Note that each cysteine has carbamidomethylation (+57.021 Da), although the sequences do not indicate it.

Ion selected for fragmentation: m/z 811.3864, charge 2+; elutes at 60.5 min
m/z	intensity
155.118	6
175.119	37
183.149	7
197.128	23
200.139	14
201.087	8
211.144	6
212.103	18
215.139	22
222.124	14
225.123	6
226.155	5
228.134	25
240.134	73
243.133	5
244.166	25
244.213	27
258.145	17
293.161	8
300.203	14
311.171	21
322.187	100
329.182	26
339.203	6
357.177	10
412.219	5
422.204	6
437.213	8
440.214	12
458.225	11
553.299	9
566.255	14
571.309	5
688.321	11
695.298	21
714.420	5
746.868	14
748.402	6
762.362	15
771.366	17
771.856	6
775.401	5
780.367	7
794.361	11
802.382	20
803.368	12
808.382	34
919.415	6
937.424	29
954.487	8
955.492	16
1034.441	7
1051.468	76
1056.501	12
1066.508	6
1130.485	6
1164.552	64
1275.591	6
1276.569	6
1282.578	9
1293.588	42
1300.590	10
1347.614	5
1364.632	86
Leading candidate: EKAELNELEEDFR, probability 0.99
Monoisotopic mass: 1620.7631 Da | Cleavages seen: 12 of 12 | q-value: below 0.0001 | Protein match: Antigen (EHI_004370, C4LYQ0) | Residues: 213-225 | Protein's organism: Entamoeba histolytica | Precursor neutral mass: 1620.758 Da
Peak labels: 322.187 (y2+); 1364.632 (y11+); 1051.468 (y8+); 240.134 (b2-H2O+); 1164.552 (y9+); 1293.588 (y10+); 175.119 (y1+); 808.382 (y6+); 937.424 (y7+); 329.182 (b3+); 228.134 (int. LN); 215.139 (int. EL-CO); 695.298 (y5+); 311.171 (b3-H2O+); 802.382 (p-H2O++); 258.145 (b2+); 200.139 (int. KA); 566.255 (y4+); 746.868 (y12++); 440.214 (b4-H2O+); 458.225 (b4+); 1300.590 (b11+); 357.177 (int. ELN); 1282.578 (b11-H2O+); 553.299 (b5-H2O+); 201.087 (int. AE); 437.213 (y3+); 1034.441 (y8-NH3+); 225.123 (int. EL-H2O); 1275.591 (y10-H2O+); 919.415 (y7-H2O+); 1276.569 (y10-NH3+); 243.133 (int. EL); 1347.614 (y11-NH3+); 571.309 (b5+)

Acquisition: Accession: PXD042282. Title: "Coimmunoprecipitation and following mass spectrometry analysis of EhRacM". Origin (species): Entamoeba histolytica HM-1:IMSS. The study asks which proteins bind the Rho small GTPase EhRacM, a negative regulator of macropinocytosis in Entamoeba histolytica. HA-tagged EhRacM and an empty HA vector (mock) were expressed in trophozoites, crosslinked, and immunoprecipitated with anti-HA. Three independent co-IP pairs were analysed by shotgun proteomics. Experimental condition: strain: HM-1:IMSS; material: trophozoites; genotype: empty vector (pEhEx-HA mock); treatment: DSP crosslinking; medium: BIS medium; extract: anti-HA co-immunoprecipitation eluate. Cleaved with trypsin. What were the spectra measured on? Orbitrap Fusion Lumos.